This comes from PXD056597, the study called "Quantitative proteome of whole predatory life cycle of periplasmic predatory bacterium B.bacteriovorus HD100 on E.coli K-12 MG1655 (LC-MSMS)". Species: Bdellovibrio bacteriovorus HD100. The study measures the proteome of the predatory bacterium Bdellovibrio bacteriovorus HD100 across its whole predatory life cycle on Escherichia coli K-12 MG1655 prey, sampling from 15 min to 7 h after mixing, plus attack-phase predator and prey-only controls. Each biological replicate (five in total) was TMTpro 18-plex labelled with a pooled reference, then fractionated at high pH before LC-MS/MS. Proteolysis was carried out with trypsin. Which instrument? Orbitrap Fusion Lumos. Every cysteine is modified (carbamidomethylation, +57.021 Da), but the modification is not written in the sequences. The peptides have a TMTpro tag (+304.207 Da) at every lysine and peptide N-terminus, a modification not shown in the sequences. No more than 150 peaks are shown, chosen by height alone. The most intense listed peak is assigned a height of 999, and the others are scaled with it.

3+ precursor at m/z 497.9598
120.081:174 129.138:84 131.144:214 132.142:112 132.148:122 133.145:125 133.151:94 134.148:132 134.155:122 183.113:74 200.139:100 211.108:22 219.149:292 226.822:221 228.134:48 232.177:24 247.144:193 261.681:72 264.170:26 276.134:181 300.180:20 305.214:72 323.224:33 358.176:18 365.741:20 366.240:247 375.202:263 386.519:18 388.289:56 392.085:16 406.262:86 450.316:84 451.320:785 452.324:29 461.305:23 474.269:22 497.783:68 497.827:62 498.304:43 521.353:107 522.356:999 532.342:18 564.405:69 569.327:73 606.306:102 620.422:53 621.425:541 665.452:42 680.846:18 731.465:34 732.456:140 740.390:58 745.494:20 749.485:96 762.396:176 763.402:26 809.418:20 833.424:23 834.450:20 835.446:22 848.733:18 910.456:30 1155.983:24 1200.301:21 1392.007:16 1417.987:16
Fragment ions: y1 (451.320) | y2 (564.405) | y3 (665.452) | b1 (406.262) | b2 (569.327) | b4 (740.390) | b5-18 (809.418) | b6-18 (910.456) | whole tag (305.214) | reporter ion (129.138) | reporter ion (131.144) | reporter ion (132.142) | reporter ion (132.148) | reporter ion (133.145) | reporter ion (133.151) | reporter ion (134.148) | reporter ion (134.155) | y1 13C (452.324)
Putative peptide: TYNGSTLK (confidence 0.99)
PTMs: only the fixed ones | Monoisotopic mass: 1490.8590 Da | Error: -0.9 ppm | Bonds covered: 6 of 7 | Organism: Bdellovibrio bacteriovorus | Residues the ladder does not order: N3-G4